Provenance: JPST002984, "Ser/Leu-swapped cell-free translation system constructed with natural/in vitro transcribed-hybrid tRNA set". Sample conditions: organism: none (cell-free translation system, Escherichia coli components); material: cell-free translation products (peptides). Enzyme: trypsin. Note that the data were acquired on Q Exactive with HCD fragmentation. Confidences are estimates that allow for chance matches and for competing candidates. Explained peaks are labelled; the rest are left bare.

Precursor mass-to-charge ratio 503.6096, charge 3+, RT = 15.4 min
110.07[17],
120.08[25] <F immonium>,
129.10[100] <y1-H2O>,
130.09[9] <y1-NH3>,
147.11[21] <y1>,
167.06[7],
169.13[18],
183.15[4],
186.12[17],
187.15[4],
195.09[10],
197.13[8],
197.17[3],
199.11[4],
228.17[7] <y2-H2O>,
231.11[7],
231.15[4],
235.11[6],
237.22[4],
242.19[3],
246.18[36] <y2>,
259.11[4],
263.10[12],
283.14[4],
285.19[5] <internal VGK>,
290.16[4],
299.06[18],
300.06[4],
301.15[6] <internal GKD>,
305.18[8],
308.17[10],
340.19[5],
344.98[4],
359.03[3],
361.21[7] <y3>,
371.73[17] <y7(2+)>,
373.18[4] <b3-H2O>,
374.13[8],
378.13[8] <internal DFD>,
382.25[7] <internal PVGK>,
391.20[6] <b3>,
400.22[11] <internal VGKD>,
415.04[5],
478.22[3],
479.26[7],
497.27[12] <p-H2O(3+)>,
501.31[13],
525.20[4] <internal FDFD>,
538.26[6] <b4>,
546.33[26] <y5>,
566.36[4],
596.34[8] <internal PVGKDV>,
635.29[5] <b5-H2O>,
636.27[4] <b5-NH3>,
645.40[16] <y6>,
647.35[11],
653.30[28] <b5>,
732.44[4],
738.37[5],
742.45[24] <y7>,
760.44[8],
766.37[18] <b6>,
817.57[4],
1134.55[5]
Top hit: KFDFDLPVGKDVK as its M+1 isotope (90%)
Cleavages seen: 9 of 12
Precursor neutral mass: 1507.807 Da (M+1 peak)